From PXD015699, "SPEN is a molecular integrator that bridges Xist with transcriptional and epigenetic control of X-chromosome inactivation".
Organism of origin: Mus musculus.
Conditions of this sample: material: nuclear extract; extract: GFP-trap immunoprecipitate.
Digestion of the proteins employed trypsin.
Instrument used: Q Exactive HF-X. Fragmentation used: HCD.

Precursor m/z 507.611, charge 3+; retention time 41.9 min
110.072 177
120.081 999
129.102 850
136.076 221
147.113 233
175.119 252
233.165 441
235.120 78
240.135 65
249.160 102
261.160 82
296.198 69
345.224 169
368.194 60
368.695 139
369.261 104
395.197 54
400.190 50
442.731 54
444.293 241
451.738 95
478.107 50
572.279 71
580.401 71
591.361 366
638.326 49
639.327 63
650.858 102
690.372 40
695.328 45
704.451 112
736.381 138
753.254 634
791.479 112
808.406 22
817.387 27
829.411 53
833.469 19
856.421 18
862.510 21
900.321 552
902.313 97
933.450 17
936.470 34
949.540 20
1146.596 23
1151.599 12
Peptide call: RDGKDSASLFVVAR [0.99]
Mods: none | Chemical formula: C65H109N21O21 | Explained intensity: 33% | Bonds covered: 8 of 13 | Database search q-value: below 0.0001 | Protein's organism: Mus musculus | Precursor neutral mass: 1519.811 Da | Residues whose order the peaks leave open: R1-D5, V12-A13
Peaks accounted for: 175.119 (y1) | 345.224 (y3) | 444.293 (y4) | 591.361 (y5) | 704.451 (y6) | 791.479 (y7) | 862.510 (y8) | 949.540 (y9) | 572.279 (b5) | 817.387 (b8) | 400.190 (b8-H2O++) | 120.081 (immonium F)